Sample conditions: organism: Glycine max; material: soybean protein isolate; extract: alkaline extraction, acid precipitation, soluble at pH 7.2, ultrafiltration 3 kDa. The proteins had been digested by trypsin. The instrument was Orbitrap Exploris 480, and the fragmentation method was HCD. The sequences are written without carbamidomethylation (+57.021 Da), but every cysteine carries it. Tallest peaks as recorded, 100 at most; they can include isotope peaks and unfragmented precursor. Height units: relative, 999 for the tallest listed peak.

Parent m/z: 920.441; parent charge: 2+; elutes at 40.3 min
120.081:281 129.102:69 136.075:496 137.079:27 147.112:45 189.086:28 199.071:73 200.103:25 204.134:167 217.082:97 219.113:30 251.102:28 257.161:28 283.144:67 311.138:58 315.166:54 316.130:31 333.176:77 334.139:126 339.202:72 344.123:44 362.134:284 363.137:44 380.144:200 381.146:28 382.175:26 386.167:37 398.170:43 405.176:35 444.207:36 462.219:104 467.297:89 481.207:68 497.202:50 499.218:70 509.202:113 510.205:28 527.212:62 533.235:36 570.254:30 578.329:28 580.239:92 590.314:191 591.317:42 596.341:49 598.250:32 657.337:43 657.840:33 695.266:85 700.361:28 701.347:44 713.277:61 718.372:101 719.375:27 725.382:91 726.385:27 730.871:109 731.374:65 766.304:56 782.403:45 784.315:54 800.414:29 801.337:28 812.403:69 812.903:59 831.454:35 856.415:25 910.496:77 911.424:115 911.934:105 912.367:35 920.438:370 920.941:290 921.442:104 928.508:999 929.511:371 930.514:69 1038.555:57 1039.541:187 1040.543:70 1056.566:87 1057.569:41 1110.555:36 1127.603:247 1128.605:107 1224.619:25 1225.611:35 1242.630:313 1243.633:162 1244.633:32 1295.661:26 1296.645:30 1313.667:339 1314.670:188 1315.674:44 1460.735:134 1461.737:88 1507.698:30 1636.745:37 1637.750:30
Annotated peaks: 120.081: imm F, 129.102: y1-H2O+, 136.075: imm Y, 137.079: imm Y isotope, 147.112: y1+, 189.086: a2+, 199.071: b2-H2O+, 200.103: internal AQ, 204.134: y2+, 217.082: b2+, 219.113: internal FA, 251.102: internal SY, 257.161: internal QK, 283.144: internal YF-CO, 311.138: internal YF, 315.166: y3-H2O+, 333.176: y3+, 334.139: internal FAD, 339.202: internal QPL, 362.134: b3-H2O+, 363.137: b3-H2O+ isotope, 380.144: b3+, 381.146: b3+ isotope, 382.175: internal YFA, 386.167: internal ADAQ, 398.170: internal SYF, 405.176: internal FADA, 444.207: y4-H2O+, 462.219: y4+, 467.297: internal PLQK, 497.202: internal YFAD, 499.218: a4+, 509.202: b4-H2O+, 510.205: b4-H2O+ isotope, 527.212: b4+, 570.254: a5+, 580.239: b5-H2O+, 590.314: y5+, 591.317: y5+ isotope, 596.341: internal PLQKE, 598.250: b5+, 657.337: y12++, 657.840: y12++ isotope, 695.266: b6-H2O+, 700.361: y6-H2O+, 701.347: y6-NH3+, 713.277: b6+, 718.372: y6+, 719.375: y6+ isotope, 725.382: internal PLQKEE, 726.385: internal PLQKEE isotope, 730.871: y13++, 731.374: y13++ isotope, 766.304: b7-H2O+, 784.315: b7+, 812.403: y14++, 812.903: y14++ isotope, 831.454: y7+, 910.496: y8-H2O+, 912.367: b8+, 920.438: prec++, 920.941: prec++ isotope, 921.442: prec++ 2nd isotope, 928.508: y8+, 929.511: y8+ isotope, 930.514: y8+ 2nd isotope, 1038.555: y9-H2O+, 1039.541: y9-NH3+, 1040.543: y9-NH3+ isotope, 1056.566: y9+, 1057.569: y9+ isotope, 1127.603: y10+, 1128.605: y10+ isotope, 1224.619: y11-H2O+, 1225.611: y11-NH3+, 1242.630: y11+, 1243.633: y11+ isotope, 1244.633: y11+ 2nd isotope, 1295.661: y12-H2O+, 1296.645: y12-NH3+, 1313.667: y12+, 1314.670: y12+ isotope, 1315.674: y12+ 2nd isotope, 1460.735: y13+, 1461.737: y13+ isotope, 1507.698: b13+, 1636.745: b14+, 1637.750: b14+ isotope
Rank 1: ESYFADAQPLQKEEGK (99%)
Mods: none
Intensity explained: 94%
Taxon: Glycine max
Neutral mass: 1838.867 Da
Residues the ladder does not order: E1-S2